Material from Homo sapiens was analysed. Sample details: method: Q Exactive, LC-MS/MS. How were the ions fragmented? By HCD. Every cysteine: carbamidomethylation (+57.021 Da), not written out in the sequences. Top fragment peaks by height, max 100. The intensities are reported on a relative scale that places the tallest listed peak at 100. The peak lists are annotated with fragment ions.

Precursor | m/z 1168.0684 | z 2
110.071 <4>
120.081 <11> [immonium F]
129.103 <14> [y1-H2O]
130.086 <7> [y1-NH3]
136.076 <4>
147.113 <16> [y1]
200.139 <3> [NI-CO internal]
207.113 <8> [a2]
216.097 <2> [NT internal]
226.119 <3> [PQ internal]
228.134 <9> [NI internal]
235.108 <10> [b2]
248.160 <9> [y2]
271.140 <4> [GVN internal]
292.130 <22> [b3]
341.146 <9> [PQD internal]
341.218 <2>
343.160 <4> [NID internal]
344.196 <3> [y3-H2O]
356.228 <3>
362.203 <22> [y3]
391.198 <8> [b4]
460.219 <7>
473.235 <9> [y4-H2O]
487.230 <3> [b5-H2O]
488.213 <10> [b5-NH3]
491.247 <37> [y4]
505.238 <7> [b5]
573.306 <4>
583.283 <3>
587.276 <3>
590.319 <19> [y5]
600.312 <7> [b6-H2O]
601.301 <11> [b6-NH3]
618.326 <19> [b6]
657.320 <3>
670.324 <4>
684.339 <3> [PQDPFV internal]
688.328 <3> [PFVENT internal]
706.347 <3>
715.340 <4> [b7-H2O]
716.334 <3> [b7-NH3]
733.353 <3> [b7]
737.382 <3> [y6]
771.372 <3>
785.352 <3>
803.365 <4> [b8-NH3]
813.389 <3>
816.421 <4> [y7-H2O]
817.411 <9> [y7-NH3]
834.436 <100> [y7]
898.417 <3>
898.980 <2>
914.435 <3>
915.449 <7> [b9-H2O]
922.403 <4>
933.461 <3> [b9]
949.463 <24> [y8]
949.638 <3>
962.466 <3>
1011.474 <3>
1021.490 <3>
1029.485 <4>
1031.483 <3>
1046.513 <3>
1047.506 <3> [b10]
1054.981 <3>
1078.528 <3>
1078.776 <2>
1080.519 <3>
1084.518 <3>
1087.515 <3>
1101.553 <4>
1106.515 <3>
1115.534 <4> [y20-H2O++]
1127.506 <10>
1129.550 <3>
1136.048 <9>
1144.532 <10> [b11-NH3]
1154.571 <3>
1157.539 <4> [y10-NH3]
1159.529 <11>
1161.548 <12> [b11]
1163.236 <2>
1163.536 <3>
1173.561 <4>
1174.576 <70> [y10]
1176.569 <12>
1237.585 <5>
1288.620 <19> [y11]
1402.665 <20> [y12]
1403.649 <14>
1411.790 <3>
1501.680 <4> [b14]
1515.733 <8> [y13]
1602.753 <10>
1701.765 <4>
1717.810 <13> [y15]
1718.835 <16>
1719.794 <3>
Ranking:
1. SFGVNIDSLNNPQDPFVENTK | 99%
Mass error: +4.0 ppm | Bond coverage: 18 of 20 | Source protein: Cytochrome P450 3A4 (CYP3A4, P08684) | Residues: 188-208 | Stretches of unproven order: S1-F2, P12-Q13